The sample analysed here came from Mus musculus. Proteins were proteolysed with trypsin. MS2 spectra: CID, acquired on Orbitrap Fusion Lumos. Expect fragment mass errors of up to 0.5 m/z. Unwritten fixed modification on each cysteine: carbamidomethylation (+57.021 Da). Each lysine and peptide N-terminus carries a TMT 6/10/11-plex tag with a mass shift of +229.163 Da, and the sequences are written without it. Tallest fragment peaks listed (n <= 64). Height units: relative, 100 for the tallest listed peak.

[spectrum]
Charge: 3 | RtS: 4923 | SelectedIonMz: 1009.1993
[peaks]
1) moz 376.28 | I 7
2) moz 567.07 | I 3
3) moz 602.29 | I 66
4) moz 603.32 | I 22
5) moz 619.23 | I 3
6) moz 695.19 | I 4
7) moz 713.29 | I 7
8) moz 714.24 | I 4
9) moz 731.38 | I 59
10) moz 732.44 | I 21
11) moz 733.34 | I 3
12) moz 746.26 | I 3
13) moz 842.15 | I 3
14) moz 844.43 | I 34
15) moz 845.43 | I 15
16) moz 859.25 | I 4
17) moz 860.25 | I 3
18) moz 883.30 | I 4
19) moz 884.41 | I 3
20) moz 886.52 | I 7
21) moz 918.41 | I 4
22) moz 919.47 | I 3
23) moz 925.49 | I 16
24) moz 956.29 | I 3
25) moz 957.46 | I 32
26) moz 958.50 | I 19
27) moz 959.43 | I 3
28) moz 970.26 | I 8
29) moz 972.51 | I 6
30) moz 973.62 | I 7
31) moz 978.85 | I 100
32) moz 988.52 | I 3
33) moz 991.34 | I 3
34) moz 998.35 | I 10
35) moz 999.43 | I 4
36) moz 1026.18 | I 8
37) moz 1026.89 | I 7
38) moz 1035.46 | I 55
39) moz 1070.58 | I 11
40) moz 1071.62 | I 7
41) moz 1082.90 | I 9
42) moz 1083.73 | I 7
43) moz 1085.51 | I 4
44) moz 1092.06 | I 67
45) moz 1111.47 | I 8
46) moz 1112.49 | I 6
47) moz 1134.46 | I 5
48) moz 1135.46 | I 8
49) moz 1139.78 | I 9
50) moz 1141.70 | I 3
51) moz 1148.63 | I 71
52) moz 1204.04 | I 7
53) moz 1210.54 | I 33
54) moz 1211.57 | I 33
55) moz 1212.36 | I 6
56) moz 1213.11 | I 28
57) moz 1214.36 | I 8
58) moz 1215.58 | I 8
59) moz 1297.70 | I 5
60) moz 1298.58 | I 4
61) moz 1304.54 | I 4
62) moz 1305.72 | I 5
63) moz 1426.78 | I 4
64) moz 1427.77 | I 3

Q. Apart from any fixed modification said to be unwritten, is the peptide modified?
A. No, none to report.

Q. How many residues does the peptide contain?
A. Peptide length = 23 residues.

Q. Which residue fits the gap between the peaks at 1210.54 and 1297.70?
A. Gap 87.16: serine (S), residue mass 87.03.

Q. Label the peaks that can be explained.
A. 376.28 (y(1)), 567.07 (b(3)), 602.29 (y(3)), 603.32 (y(3) M+1), 713.29 (y(4)-H2O), 714.24 (y(4)-H2O M+1), 731.38 (y(4)), 732.44 (y(4) M+1), 844.43 (y(5)), 845.43 (y(5) M+1), 957.46 (y(6)), 958.50 (y(6) M+1), 978.85 (b(16)²⁺), 998.35 (b(7)), 999.43 (b(7) M+1), 1035.46 (b(17)²⁺), 1070.58 (y(7)), 1071.62 (y(7) M+1), 1082.90 (b(18)-H2O²⁺ or b(18)-NH3²⁺), 1111.47 (b(8)), 1112.49 (b(8) M+1), 1135.46 (y(18)-NH3²⁺ or y(18)-H2O²⁺), 1141.70 (y(8)), 1210.54 (b(9)), 1213.11 (b(20)²⁺), 1297.70 (b(10)), 1298.58 (b(10) M+1)

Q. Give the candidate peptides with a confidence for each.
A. SSYATCVLVSEENTNAIIIEPEK (secure)

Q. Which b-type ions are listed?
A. b3, b7, b8, b9, b10, b16, b17 and b20.

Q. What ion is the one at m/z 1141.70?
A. m/z 1141.70 is identified as y(8), representing the last 8 residues (AIIIEPEK), charge 1+.

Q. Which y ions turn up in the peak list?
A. y1, y3, y4, y5, y6, y7 and y8.

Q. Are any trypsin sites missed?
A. The peptide contains none.